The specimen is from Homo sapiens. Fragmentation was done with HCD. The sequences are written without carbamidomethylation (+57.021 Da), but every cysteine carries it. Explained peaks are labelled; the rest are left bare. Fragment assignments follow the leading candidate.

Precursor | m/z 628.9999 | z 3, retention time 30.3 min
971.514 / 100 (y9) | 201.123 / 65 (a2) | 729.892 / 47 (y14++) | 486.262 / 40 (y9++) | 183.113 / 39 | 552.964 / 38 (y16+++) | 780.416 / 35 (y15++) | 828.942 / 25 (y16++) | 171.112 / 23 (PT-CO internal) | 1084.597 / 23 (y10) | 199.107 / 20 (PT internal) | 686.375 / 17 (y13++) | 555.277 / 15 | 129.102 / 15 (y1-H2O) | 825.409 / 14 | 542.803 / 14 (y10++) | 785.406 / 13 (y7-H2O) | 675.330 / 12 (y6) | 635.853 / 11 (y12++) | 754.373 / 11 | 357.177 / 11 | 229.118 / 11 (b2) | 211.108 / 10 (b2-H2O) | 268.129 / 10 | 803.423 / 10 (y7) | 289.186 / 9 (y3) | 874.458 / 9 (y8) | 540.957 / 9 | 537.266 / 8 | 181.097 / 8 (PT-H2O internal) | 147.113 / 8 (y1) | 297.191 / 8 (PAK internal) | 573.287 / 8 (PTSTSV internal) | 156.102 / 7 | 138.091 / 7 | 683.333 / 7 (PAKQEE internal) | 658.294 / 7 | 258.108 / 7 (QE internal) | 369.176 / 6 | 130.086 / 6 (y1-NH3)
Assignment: EVPTSTSVLPAKQEEAAK
Assignment confidence: very high, 99%
PTMs: none
Molecular formula: C81H137N21O30
Monoisotopic mass: 1883.9840 Da
Share of listed intensity explained: 80%
Backbone bonds with an ion: 12 of 17
Protein match: Ectonucleoside triphosphate diphosphohydrolase 7 (ENTPD7, Q9NQZ7)
Protein's organism: Homo sapiens
Order not shown by the fragments: E1-V2, S7-V8, Q13-E15